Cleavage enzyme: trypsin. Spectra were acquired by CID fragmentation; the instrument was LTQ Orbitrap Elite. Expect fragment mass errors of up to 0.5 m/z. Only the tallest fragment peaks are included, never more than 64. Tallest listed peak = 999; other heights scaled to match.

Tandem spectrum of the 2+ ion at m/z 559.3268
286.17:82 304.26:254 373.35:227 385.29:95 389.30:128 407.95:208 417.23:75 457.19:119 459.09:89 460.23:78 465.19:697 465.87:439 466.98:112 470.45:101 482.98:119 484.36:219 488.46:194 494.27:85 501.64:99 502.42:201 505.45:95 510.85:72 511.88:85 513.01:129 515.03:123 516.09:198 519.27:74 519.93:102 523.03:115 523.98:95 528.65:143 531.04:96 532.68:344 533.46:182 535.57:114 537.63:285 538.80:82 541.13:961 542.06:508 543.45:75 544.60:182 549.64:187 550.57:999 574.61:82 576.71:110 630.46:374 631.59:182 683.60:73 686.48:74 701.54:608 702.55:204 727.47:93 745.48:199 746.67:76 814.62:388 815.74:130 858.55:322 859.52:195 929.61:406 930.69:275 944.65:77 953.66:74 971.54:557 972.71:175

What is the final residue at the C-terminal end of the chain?
That is lysine (K).

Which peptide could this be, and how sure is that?
1) STDLAKELIK - almost certain

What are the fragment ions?
ion	m/z
precursor-H2O(2+)	550.57
y6	701.54
b9	971.54
y8	929.61
y7	814.62
y5	630.46
b8	858.55
y8 iso1	930.69
b3	304.26
y3	373.35
y4-H2O	484.36
y7(2+)	407.95
y6 iso1	702.55
y4	502.42
b7	745.48
y9(2+)	516.09
b8 iso1	859.52
b5	488.46
y5 iso1	631.59
b9 iso1	972.71
y7 iso1	815.74
a4	389.30
b7-H2O	727.47
b3-H2O	286.17
b7 iso1	746.67
b4	417.23
b9-H2O	953.66
y6-H2O	683.60

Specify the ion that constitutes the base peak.
The peak at m/z 550.57 belongs to precursor-H2O(2+), i.e. the whole peptide after loss of water.

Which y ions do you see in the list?
y3, y4, y5, y6, y7, y8 and y9.